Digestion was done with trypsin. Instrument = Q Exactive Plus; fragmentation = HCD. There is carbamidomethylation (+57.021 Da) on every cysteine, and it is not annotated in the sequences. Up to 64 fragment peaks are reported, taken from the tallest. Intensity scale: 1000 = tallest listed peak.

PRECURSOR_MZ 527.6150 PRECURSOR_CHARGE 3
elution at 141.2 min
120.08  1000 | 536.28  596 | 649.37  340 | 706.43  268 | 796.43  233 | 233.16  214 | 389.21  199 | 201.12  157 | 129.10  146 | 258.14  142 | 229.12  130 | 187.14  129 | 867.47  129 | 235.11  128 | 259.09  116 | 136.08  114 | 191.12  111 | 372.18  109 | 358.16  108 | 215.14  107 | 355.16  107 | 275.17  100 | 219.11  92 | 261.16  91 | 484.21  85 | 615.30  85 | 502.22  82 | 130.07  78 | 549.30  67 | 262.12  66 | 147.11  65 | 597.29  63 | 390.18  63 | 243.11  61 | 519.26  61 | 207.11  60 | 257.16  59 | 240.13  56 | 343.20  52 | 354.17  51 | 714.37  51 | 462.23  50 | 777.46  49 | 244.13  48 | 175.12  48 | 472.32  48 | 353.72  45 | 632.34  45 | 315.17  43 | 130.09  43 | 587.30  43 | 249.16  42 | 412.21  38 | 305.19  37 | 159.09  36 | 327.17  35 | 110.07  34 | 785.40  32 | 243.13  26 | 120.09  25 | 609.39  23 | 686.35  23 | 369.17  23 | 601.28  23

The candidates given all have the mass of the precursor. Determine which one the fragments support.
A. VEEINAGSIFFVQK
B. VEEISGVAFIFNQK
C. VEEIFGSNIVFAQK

VEEISGVAFIFNQK, choice B. Compare the matched b and y ions: 5 for A, 12 for B and 4 for C.

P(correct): 0.99
Peak labels: 120.08 imm(F), 129.10 y1-H2O, 130.09 y1-NH3, 147.11 y1, 191.12 int AF-CO, 201.12 a2, 215.14 int EI-CO, 219.11 int AF, 229.12 b2, 233.16 int FI-CO, 243.11 int NQ, 243.13 int EI, 244.13 int SGV, 257.16 y2-H2O, 258.14 y2-NH3, 259.09 int EE, 261.16 int FI, 262.12 int FN, 275.17 y2, 315.17 int SGVA, 358.16 b3, 372.18 y3-NH3, 389.21 y3, 390.18 int FNQ, 519.26 y4-NH3, 536.28 y4, 587.30 a6, 597.29 b6-H2O, 615.30 b6, 632.34 y5-NH3, 649.37 y5, 714.37 b7, 785.40 b8, 796.43 y6, 867.47 y7